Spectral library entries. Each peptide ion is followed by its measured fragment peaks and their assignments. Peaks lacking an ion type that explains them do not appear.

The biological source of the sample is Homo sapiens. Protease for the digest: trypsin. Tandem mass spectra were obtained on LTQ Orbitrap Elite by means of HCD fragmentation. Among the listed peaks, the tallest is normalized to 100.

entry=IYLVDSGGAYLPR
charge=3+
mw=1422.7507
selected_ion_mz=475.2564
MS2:
> 136.08 (100) (imm(Y))
> 158.09 (5) (y_1-NH3)
> 175.12 (32) (y_1)
> 185.16 (16) (internal LV-CO)
> 213.16 (7) (internal LV)
> 249.16 (65) (a_2)
> 255.14 (36) (y_2-NH3)
> 272.17 (79) (y_2)
> 277.15 (51) (b_2)
> 317.11 (5) (internal DSGG)
> 328.19 (7) (internal LVD)
> 385.26 (54) (y_3)
> 390.24 (19) (b_3)
> 548.32 (93) (y_4)
> 619.35 (20) (y_5)
> 676.38 (19) (y_6)
> 733.40 (15) (y_7)
> 820.43 (15) (y_8)
> 935.46 (21) (y_9)
> 1034.52 (6) (y_10)
Confidence in the match: very strong

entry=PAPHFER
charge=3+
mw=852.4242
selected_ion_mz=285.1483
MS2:
> 120.08 (27) (imm(F))
> 141.10 (31) (a_2)
> 158.09 (6) (y_1-NH3)
> 169.10 (17) (b_2)
> 175.12 (45) (y_1)
> 202.11 (3) (b_4^2)
> 207.12 (21) (internal PH-CO)
> 226.12 (2) (y_3^2)
> 235.12 (23) (internal PH)
> 249.12 (7) (internal FE-CO)
> 277.12 (6) (internal FE)
> 287.13 (2) (y_2-NH3)
> 294.65 (100) (y_4^2)
> 304.16 (26) (y_2)
> 306.16 (3) (internal APH)
> 334.17 (2) (y_5-H2O^2)
> 343.17 (45) (y_5^2)
> 369.69 (5) (y_6-H2O^2)
> 378.69 (3) (y_6^2)
> 403.21 (3) (b_4)
> 434.20 (2) (y_3-NH3)
> 451.23 (100) (y_3)
> 571.26 (5) (y_4-NH3)
> 588.29 (55) (y_4)
> 685.34 (6) (y_5)
Confidence in the match: very strong